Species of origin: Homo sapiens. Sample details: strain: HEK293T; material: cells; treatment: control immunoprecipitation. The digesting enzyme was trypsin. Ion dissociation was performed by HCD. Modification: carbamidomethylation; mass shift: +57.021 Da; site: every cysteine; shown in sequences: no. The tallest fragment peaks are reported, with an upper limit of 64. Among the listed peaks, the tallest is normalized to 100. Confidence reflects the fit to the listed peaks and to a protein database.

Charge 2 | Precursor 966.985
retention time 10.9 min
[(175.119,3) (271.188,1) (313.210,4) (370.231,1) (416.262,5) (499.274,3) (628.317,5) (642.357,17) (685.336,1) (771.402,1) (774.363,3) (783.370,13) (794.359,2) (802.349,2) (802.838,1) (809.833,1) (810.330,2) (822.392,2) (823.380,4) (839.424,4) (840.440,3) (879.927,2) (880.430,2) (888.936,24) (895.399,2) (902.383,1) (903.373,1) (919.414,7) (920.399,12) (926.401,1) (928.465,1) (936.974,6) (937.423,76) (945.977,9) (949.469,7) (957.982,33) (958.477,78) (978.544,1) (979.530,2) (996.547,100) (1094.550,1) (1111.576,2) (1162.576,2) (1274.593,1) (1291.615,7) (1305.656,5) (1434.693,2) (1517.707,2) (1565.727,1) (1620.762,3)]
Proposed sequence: RRGEEGHDPKEPEQLR
Confidence: near certain, 99%
Molecular formula: C79H129N29O28; Calculated monoisotopic mass: 1931.9562 Da; Bond coverage: 13 of 15; Source protein: Heterogeneous nuclear ribonucleoprotein A3 (HNRNPA3, P51991); Location: 20-35; Taxon: Homo sapiens; Residues the ladder does not order: P9-K10, P12-E13
Fragment matches: {"175.119": "y1", "313.210": "b2", "370.231": "b3", "416.262": "y3", "499.274": "b4", "628.317": "b5", "642.357": "y5", "685.336": "b6", "771.402": "y6", "822.392": "b7", "823.380": "b14++", "879.927": "b15++", "880.430": "y15-NH3++", "888.936": "y15++", "919.414": "b8-H2O", "920.399": "b8-NH3", "937.423": "b8", "957.982": "parent-H2O++", "958.477": "parent-NH3++", "978.544": "y8-H2O", "979.530": "y8-NH3", "996.547": "y8", "1094.550": "y9-NH3", "1111.576": "y9", "1162.576": "b10", "1274.593": "b11-NH3", "1291.615": "b11", "1305.656": "y11", "1434.693": "y12", "1517.707": "b13", "1620.762": "y14"}